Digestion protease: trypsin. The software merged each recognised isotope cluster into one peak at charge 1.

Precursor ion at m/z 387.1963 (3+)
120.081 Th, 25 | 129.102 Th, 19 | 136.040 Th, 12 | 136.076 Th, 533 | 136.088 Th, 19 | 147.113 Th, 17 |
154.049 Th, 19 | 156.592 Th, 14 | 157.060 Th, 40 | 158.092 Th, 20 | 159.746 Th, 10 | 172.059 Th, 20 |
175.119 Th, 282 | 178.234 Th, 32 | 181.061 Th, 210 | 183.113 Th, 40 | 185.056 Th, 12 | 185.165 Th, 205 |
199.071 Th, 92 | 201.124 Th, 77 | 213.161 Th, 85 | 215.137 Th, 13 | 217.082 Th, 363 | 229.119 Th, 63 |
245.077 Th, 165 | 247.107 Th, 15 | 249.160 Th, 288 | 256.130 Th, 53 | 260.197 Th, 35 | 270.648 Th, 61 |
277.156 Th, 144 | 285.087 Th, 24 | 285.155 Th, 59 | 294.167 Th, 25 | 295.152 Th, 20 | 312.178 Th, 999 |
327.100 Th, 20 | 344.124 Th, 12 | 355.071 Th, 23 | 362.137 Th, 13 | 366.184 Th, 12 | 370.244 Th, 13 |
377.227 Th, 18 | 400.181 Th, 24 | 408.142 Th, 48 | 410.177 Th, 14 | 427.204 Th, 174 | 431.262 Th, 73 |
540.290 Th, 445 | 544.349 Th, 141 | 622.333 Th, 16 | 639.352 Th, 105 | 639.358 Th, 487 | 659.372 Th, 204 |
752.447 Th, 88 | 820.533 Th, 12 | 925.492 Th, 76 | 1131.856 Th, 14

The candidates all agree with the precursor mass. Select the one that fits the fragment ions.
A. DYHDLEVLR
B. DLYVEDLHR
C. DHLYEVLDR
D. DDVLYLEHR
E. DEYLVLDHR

Final answer: E, DEYLVLDHR. b and y ions matched in the spectrum: 1 for A, 6 for B, 2 for C, 3 for D and 10 for E.

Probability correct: 0.99
Peaks accounted for: Y immonium 136.076; y2 2+ 156.592; y1-NH3 158.092; y1 175.119; int(LV-CO) 185.165; int(LD-CO) 201.124; int(LV) 213.161; a2 217.082; int(LD) 229.119; b2 245.077; int(YL-CO) 249.160; y4 2+ 270.648; int(YL) 277.156; y2-H2O 294.167; y2-NH3 295.152; y2 312.178; b3 408.142; y3-NH3 410.177; y3 427.204; y4 540.290; y5-NH3 622.333; y5 639.358; y6 752.447